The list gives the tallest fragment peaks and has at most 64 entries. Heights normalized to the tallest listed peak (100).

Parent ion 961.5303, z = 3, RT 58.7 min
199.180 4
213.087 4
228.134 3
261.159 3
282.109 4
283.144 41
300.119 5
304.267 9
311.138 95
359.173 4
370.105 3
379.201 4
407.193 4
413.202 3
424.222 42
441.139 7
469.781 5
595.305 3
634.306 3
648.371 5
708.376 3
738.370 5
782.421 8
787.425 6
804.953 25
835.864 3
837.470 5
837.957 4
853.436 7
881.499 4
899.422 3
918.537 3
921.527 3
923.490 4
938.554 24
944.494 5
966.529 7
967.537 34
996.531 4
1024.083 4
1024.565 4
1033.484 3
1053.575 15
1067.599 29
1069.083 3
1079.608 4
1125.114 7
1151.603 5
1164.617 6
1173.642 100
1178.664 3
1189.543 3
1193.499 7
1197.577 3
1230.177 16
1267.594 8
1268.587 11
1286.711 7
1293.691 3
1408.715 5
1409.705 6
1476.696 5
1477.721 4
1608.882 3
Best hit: YFILPDSLPLDTLLIDDTPLQRPAR (0.90)
Monoisotopic mass: 2881.5589 Da
Precursor mass error: +3.5 ppm
Explained intensity: 72%
Bonds covered: 10 of 24
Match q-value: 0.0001
Species: Toxoplasma gondii
Precursor neutral mass: 2881.569 Da
Fragment assignments: 213.087 (PD internal), 261.159 (FI internal), 282.109 (PDS-H2O internal), 283.144 (a2), 300.119 (PDS internal), 311.138 (b2), 413.202 (LPDS internal), 424.222 (b3), 469.781 (y8++), 804.953 (y14++), 921.527 (y8-NH3), 938.554 (y8), 967.537 (y17++), 1024.083 (y18++), 1053.575 (y9), 1067.599 (y19++), 1125.114 (y20++), 1151.603 (y10-NH3), 1164.617 (y21-H2O++), 1173.642 (y21++), 1230.177 (y22++), 1286.711 (y23++), 1608.882 (y14)

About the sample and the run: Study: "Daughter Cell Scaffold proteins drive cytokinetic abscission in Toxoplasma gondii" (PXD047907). Organism(s): Toxoplasma gondii GT1. Recorded for this sample: material: tachyzoites. Digest: trypsin. Mass spectrometer: Q Exactive.